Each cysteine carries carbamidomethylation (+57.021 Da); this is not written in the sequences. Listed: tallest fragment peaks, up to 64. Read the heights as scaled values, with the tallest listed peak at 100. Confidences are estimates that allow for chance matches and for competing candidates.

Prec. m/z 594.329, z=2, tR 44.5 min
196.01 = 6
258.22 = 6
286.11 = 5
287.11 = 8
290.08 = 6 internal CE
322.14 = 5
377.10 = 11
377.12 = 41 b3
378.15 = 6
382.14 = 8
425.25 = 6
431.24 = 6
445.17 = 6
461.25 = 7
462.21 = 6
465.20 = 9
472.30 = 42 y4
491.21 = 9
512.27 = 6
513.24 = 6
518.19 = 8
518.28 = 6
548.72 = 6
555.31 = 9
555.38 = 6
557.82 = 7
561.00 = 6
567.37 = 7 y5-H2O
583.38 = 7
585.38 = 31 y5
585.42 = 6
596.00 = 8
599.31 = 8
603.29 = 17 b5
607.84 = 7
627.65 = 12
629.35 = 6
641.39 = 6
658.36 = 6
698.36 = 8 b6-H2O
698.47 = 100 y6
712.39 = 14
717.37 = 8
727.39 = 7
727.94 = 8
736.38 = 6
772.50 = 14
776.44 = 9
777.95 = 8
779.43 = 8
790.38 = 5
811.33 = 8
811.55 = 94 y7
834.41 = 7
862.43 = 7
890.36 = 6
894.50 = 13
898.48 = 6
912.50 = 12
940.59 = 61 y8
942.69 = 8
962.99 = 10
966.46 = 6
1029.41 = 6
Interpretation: SCEILLPISR (confidence 0.99)
Modified residues: only the fixed ones; Molecular formula: C51H90N14O16S; Calculated monoisotopic mass: 1186.6380 Da; Intensity explained: 50%; Precursor neutral mass: 1186.643 Da; Order taken from the database: S1-C2, P7-R10

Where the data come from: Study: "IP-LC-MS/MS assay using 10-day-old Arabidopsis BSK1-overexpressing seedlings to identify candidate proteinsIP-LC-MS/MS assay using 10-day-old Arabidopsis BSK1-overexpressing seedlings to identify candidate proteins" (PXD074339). The sample was obtained from Arabidopsis thaliana. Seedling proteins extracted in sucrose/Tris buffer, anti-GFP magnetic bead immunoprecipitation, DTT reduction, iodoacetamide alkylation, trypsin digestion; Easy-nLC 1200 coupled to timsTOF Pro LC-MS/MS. Sample details: material: seedlings; time: 10 days; extract: anti-GFP immunoprecipitation. Digested with trypsin. Spectra from timsTOF Pro, fragmentation method CID.